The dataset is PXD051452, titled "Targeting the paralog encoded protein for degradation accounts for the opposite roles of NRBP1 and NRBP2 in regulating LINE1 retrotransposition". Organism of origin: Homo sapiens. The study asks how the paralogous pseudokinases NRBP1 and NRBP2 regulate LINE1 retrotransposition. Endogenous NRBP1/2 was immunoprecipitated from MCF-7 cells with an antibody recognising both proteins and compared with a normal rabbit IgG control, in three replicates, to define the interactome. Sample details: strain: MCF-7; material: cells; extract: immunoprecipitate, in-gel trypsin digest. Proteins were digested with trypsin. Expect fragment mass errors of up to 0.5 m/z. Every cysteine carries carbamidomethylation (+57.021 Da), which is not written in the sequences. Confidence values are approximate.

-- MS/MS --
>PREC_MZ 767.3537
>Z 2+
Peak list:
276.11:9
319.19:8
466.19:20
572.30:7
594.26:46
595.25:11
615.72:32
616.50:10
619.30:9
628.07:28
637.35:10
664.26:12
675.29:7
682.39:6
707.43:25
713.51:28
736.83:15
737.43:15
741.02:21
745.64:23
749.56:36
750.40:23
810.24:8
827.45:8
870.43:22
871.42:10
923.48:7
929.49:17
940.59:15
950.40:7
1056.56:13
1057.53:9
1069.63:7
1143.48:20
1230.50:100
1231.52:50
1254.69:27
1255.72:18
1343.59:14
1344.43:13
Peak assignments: 319.19 y3+ +SGR | 466.19 y4+ +M[Oxidation] | 594.26 y5+ +Q | 707.43 y6+ +I | 870.43 y7+ +Y | 1056.56 y9+ +GE | 1143.48 y10+ +S | 572.30 y10++ | 1230.50 y11+ +S | 615.72 y11++ | 1343.59 y12+ +I | 664.26 b6+ | 827.45 b7+ +Y | 923.48 b8-NH3+ | 276.11 a2+ | 595.25 y5+ 13C | 871.42 y7+ 13C | 1057.53 y9+ 13C | 1231.52 y11+ 13C | 1344.43 y12+ 13C
Peptide candidates:
1. W[Trp->Kynurenin]ISSGEYIQM[Oxidation]SGR (prob. 0.90)
Theoretical neutral mass: 1532.6929 Da; Explained intensity: 57%; Backbone bonds with an ion: 9 of 12; Taxon: Homo sapiens; Precursor neutral mass: 1532.693 Da; Stretches of unproven order: G5-E6, S11-R13